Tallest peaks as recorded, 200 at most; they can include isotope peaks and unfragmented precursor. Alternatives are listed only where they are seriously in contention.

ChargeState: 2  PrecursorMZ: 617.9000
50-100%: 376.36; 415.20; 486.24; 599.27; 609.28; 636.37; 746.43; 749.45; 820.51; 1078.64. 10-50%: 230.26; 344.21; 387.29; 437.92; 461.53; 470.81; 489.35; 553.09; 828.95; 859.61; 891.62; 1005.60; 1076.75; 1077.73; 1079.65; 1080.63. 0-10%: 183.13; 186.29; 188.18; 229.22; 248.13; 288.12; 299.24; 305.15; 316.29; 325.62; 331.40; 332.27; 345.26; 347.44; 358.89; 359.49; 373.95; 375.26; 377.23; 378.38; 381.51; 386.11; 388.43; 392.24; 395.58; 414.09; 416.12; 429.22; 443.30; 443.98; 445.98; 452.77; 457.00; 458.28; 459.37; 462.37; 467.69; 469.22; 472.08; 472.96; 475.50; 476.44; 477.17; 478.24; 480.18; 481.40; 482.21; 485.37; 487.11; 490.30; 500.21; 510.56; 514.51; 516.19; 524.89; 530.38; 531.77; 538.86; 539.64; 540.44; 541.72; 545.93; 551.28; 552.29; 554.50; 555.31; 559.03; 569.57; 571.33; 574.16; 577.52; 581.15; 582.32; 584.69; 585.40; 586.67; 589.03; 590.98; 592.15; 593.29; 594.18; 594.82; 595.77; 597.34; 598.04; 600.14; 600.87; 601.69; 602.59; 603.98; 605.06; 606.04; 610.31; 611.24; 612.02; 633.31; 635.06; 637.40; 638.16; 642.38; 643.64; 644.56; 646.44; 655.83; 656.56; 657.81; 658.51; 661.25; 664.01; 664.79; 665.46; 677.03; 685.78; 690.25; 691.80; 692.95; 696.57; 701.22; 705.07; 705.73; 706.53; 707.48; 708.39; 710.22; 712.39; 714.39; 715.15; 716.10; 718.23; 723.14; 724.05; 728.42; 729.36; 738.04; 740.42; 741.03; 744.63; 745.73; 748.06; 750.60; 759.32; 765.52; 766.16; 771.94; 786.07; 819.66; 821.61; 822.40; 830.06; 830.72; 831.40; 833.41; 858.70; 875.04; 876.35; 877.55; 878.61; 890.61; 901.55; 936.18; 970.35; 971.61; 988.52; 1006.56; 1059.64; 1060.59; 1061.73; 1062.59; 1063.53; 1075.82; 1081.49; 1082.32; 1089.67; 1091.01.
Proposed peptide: (+229.16)-NAALFLK(+229.16) - firm, 99%
Modified residues: a TMT 6/10/11-plex tag on the N-terminus and a TMT 6/10/11-plex tag on K7
Calculated monoisotopic mass: 1233.7851 Da
Intensity explained: 58%
From protein: Glia maturation factor beta (PAPYR_7412, A0ABQ8UG72)
Location: 29-35
Order not shown by the fragments: none
Annotation: 316.29 = a1, 344.21 = b1, 375.26 = y4²⁺, 376.36 = y1, 377.23 = y1 isotope, 387.29 = a2, 415.20 = b2, 416.12 = b2 isotope, 458.28 = a3, 469.22 = b3-NH3, 486.24 = b3, 487.11 = b3 isotope, 489.35 = y2, 490.30 = y2 isotope, 571.33 = a4, 582.32 = b4-NH3, 599.27 = b4, 600.14 = b4 isotope, 609.28 = precursor-H2O²⁺, 636.37 = y3, 637.40 = y3 isotope, 746.43 = b5, 749.45 = y4, 750.60 = y4 isotope, 820.51 = y5, 821.61 = y5 isotope, 859.61 = b6, 891.62 = y6

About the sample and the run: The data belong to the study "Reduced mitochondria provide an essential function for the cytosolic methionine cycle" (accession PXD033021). Sampled organism(s): Paratrimastix pyriformis. Sample conditions: material: cells; tmt channels: differential centrifugation subcellular fractions (LOPIT). Digestion: trypsin. Which instrument and fragmentation? Orbitrap Fusion and CID. Fragment m/z values are accurate only to about 0.5.